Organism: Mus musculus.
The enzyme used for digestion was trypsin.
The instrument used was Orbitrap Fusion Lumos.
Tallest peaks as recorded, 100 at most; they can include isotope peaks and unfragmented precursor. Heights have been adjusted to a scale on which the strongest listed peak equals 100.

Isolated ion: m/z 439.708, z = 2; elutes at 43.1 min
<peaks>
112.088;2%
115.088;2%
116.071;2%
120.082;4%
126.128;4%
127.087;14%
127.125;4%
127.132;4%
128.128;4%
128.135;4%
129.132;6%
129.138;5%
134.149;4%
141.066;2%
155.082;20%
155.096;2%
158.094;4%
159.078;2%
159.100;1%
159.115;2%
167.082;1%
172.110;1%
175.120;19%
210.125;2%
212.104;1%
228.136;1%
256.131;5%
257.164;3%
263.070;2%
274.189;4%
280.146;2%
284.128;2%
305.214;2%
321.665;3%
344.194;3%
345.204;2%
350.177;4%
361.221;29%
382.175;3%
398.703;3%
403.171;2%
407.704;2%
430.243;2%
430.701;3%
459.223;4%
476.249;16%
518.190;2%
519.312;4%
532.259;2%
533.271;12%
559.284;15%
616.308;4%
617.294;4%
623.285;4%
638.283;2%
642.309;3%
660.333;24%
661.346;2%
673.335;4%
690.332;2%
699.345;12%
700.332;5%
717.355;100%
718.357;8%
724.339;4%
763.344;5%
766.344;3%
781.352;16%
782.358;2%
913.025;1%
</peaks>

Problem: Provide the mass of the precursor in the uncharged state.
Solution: Using (m/z − 1.00728) × 2, the mass is 877.401 Da.

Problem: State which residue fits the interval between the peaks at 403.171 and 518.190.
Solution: The observed gap, 115.019, agrees with the residue mass of aspartate (D), 115.027.

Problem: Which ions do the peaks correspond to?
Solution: 717.355: y7-CH4SO, 361.221: y3, 660.333: y6-CH4SO, 155.082: b2, 175.120: y1, 781.352: y7, 476.249: y4, 559.284: y5-CH4SO, 127.087: a2, 718.357: y7-CH4SO iso1, 256.131: b3, 763.344: y7-H2O, 724.339: y6, 623.285: y5, 274.189: y2, 158.094: y1-NH3, 459.223: y4-NH3, 344.194: y3-NH3, 257.164: y2-NH3, 382.175: y7-H2O++, 430.701: precursor-H2O++, 782.358: y7 iso1, 518.190: b5, 112.088: immonium R-NH3, 403.171: b4, 228.136: a3

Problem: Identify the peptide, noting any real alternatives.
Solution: PGTM(ox)DSVR [99%]

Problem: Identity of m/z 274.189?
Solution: The peak at m/z 274.189 is y2: the last 2 residues (VR), charge 1+.

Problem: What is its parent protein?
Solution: Tubulin beta-3 chain (Tubb3, Q9ERD7), residues 70 to 77 (other genes whose proteins hold it: 6).

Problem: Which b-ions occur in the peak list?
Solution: b2, b3, b4 and b5.

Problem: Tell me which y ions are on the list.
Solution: y1, y2, y3, y4, y5, y6 and y7.